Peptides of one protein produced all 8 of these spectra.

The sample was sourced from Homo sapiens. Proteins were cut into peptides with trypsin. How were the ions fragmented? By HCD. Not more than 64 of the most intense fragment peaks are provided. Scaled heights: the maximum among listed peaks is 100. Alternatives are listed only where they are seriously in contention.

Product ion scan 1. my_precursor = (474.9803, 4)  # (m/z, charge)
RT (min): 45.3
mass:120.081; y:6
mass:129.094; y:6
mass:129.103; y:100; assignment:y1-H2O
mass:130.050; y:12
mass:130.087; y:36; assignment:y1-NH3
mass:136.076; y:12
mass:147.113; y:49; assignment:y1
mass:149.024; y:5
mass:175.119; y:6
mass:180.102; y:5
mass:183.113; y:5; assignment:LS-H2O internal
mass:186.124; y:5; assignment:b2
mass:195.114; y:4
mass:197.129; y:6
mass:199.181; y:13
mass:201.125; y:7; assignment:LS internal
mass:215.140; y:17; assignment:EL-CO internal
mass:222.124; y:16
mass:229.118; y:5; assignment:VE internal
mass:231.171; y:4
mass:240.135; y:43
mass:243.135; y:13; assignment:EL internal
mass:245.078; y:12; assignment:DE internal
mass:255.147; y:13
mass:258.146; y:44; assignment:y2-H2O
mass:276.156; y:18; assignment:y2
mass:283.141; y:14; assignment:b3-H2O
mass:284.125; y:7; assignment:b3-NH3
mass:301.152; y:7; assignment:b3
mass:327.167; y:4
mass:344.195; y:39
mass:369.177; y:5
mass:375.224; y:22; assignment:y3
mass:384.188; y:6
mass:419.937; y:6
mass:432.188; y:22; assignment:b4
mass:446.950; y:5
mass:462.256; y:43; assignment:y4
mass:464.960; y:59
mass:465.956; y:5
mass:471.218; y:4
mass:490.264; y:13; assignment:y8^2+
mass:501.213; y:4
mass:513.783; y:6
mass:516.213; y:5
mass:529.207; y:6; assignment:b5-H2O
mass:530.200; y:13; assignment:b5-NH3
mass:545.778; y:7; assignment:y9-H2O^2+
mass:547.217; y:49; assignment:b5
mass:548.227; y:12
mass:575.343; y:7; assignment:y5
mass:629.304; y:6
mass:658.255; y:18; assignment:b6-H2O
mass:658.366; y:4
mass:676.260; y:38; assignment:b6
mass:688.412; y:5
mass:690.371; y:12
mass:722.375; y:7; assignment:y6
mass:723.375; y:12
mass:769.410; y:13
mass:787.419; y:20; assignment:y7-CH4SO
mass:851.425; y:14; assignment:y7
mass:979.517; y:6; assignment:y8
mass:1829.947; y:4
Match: KGDMDELEKEM(+15.99)LSVEK (prob. 99%)

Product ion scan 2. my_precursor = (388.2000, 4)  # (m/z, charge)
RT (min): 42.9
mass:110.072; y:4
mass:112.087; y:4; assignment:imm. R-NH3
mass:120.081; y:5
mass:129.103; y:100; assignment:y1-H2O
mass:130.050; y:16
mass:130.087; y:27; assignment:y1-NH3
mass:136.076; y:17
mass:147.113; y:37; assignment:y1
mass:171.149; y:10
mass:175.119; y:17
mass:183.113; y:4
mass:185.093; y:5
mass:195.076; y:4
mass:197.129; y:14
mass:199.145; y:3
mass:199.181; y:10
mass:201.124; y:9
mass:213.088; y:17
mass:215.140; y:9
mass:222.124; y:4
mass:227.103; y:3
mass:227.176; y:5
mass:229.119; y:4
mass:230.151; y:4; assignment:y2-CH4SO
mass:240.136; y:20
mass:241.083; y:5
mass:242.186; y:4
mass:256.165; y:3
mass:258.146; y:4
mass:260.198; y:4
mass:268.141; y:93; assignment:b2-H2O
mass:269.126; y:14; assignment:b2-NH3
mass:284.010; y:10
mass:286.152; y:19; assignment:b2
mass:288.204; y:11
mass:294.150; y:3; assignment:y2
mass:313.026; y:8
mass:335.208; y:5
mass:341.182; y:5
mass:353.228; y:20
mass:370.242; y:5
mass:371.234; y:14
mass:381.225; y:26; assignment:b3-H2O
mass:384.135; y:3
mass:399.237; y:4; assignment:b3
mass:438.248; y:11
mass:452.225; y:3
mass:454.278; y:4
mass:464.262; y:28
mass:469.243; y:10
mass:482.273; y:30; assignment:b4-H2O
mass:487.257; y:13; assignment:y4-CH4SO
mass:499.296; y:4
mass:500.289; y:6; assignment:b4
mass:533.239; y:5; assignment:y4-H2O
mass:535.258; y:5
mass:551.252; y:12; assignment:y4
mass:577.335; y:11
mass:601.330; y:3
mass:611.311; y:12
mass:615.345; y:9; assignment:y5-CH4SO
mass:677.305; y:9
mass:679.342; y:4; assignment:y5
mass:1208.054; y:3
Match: ERLTEELKEQM(+15.99)K (prob. 90%)

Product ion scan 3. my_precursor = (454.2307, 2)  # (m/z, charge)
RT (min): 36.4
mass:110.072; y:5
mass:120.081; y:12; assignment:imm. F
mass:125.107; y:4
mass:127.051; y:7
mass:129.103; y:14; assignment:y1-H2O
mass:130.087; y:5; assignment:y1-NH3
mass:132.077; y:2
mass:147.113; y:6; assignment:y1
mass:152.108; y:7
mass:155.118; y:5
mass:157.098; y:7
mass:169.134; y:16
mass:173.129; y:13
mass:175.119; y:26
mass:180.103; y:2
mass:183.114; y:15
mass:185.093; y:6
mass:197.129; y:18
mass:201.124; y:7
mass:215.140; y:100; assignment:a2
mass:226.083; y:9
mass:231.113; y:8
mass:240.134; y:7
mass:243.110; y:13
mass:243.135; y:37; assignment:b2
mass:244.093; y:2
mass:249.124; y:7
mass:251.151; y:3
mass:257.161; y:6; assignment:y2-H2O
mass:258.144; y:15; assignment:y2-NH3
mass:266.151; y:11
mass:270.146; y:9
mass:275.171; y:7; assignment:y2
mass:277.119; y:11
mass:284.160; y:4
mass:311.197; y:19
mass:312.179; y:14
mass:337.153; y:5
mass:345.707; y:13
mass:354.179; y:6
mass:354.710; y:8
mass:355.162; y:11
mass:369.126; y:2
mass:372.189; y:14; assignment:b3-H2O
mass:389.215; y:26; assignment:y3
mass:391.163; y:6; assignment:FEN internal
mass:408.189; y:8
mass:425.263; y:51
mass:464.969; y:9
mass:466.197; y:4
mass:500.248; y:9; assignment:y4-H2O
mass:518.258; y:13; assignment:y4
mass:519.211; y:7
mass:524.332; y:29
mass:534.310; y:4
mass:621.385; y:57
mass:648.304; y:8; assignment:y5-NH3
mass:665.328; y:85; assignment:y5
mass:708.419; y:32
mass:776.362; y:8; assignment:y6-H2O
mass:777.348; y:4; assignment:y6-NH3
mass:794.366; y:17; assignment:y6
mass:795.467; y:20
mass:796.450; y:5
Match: LEFENQK (prob. 99%)

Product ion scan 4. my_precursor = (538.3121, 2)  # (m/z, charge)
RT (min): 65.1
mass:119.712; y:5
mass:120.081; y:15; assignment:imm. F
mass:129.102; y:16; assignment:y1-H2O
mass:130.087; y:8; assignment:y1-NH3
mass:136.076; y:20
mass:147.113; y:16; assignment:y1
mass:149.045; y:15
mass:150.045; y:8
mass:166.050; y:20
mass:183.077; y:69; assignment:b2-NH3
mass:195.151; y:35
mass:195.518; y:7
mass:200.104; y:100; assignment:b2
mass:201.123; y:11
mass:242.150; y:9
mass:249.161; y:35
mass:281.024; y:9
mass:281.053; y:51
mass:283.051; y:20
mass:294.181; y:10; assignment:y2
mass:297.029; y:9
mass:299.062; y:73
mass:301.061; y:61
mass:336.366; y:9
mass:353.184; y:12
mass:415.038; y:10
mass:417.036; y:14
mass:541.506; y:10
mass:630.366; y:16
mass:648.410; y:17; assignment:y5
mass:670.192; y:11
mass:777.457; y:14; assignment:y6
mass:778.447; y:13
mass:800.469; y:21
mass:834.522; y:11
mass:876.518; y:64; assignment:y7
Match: AQVQ(+0.98)LQLFK (prob. 98%)

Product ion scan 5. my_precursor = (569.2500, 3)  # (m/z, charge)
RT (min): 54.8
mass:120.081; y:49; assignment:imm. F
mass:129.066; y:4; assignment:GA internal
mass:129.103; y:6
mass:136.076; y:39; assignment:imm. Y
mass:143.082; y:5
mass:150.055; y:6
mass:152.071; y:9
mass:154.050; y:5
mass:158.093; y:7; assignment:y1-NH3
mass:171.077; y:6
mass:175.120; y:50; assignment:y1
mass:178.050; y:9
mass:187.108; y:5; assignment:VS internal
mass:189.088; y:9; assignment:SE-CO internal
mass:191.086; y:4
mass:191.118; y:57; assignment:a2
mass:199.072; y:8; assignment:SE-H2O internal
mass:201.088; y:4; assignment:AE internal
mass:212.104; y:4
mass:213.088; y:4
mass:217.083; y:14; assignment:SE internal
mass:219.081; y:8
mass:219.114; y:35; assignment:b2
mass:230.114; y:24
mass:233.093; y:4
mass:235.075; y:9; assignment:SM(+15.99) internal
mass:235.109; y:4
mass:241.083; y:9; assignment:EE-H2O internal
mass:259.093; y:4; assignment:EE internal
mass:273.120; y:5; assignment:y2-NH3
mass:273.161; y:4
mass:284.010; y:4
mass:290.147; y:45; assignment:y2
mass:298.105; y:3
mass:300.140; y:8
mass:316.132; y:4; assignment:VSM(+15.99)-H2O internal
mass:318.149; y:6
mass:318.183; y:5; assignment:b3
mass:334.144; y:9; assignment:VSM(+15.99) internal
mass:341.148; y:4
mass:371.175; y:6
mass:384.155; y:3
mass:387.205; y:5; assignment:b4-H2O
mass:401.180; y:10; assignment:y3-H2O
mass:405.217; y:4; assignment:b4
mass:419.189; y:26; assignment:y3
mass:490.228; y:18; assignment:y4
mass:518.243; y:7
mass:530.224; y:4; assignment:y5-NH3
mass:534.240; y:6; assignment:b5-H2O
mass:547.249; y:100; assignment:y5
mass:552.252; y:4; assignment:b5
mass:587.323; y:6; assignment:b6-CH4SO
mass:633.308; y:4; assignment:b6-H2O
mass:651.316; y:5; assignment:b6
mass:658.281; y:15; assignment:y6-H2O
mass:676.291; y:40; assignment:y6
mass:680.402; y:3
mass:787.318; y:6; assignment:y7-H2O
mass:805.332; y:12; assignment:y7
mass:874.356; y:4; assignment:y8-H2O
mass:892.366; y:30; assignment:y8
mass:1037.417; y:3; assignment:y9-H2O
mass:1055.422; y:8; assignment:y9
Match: AFVSM(+15.99)VYSEEGAEDR (prob. 99%)

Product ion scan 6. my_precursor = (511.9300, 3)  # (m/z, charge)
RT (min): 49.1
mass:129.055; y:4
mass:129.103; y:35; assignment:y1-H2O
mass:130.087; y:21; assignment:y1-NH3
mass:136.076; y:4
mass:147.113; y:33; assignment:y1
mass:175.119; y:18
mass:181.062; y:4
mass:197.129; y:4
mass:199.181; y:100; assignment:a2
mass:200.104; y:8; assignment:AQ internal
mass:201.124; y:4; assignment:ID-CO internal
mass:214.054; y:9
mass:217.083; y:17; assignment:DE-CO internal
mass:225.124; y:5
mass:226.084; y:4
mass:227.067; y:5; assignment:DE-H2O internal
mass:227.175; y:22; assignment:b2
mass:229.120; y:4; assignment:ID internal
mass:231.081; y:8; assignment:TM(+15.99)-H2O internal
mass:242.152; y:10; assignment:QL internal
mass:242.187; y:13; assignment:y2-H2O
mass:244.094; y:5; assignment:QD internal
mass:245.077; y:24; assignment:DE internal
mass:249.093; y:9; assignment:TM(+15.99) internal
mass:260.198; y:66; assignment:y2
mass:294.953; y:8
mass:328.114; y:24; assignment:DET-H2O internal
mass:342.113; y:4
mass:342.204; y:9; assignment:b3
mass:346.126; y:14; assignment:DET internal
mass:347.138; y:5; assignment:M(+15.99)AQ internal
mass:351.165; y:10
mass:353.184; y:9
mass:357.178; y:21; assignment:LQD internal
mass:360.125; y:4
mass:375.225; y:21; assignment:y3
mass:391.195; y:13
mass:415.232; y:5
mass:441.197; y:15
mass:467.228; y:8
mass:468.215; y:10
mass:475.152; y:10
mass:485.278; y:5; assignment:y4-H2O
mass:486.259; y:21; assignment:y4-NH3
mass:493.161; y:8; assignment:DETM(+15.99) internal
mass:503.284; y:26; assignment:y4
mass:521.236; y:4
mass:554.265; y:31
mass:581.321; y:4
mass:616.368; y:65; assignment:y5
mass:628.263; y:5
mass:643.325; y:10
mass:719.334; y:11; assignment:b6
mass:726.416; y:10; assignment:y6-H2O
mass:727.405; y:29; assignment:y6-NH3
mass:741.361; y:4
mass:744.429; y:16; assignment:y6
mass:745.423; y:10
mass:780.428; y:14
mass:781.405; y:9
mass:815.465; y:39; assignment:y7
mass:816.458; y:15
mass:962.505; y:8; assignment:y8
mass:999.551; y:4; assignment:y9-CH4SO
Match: IIDETM(+15.99)AQLQDLK (prob. 90%)

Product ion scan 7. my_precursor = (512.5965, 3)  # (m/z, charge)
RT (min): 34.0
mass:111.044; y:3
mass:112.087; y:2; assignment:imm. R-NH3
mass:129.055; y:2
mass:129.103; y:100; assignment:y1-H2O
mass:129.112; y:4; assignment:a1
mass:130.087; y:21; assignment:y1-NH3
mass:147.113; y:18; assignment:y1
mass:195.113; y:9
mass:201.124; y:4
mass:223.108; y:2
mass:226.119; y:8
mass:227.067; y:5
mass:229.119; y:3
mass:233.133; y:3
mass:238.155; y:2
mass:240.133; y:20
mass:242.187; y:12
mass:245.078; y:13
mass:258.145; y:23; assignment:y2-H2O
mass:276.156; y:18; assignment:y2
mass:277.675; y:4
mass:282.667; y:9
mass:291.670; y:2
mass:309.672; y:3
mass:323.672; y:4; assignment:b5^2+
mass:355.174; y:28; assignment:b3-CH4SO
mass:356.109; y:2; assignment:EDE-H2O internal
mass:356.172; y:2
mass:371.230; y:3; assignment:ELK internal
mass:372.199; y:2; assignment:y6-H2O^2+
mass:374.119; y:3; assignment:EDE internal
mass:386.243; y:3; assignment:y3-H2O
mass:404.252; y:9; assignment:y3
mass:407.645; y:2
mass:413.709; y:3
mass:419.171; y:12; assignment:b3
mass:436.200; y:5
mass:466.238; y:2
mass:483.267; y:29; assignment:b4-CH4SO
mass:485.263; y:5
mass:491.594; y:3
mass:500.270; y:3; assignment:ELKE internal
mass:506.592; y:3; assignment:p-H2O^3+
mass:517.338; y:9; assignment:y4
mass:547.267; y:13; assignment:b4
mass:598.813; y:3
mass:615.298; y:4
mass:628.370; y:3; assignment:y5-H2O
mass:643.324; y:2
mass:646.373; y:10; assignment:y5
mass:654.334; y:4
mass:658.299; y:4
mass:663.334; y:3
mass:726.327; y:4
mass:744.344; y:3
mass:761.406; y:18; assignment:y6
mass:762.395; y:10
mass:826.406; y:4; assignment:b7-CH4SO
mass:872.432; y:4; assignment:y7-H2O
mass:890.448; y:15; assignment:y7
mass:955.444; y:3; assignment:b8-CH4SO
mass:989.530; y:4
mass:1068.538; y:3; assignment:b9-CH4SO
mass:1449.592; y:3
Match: RM(+15.99)DKVEDELKEK (prob. 99%)

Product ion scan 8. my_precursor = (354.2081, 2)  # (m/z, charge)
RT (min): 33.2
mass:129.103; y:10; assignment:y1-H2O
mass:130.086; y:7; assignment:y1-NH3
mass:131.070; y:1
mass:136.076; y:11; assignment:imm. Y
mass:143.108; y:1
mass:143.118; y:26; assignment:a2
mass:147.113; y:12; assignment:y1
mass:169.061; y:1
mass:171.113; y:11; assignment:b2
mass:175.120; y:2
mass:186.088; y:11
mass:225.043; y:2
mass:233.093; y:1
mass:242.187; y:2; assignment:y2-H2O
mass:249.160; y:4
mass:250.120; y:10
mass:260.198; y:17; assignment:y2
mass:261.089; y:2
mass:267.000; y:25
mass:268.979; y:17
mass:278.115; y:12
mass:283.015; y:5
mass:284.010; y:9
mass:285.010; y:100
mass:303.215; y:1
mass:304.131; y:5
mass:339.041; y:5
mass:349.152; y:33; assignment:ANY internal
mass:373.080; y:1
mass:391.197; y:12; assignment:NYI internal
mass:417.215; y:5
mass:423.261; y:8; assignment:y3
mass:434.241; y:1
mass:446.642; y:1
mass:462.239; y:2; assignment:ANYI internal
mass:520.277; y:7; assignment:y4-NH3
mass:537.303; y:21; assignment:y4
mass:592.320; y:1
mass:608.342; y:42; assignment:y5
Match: VANYIK (prob. 99%)

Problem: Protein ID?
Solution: Structural maintenance of chromosomes protein 1A (SMC1A, Q14683).

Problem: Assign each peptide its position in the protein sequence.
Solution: AFVSMVYSEEGAEDR (78-92), AQVQLQLFK (219-227), RMDKVEDELKEK (255-266), KGDMDELEKEMLSVEK (330-345), ERLTEELKEQMK (679-690), LEFENQK (808-814), IIDETMAQLQDLK (862-874), VANYIK (1170-1175).

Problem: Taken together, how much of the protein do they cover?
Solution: The sequence coverage is 90 of 1233 residues, equal to 7%.